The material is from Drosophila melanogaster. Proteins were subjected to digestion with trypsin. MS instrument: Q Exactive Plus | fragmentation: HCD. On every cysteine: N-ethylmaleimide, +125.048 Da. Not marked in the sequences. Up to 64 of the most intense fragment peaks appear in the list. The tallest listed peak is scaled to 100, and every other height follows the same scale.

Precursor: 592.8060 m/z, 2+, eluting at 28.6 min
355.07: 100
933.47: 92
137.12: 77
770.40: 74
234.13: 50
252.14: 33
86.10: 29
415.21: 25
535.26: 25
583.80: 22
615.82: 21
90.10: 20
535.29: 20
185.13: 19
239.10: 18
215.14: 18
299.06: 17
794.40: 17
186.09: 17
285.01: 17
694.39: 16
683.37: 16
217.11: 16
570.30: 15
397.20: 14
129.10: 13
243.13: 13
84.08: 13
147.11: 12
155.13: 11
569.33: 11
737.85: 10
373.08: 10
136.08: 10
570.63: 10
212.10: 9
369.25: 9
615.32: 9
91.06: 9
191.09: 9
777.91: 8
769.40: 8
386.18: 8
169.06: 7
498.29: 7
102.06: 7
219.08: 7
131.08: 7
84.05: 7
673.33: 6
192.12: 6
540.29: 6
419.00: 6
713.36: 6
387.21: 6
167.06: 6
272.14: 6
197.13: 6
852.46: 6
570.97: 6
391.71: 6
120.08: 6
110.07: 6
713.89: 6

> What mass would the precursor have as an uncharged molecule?
That works out to 1183.597 Da: (m/z − 1.00728) × 2.

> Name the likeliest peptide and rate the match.
DK(+8.01)YSNAEALR(+10.01)
Est. probability: 99%

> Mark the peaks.
84.05 → imm. E-18
86.10 → imm. L/I
102.06 → imm. E
136.08 → imm. Y
185.13 → y1
234.13 → b2-18
252.14 → b2
369.25 → y3
387.21 → a3
397.20 → b3-18
415.21 → b3
498.29 → y4
535.29 → y9^2
569.33 → y5
583.80 → p-18^2
683.37 → y6
770.40 → y7
933.47 → y8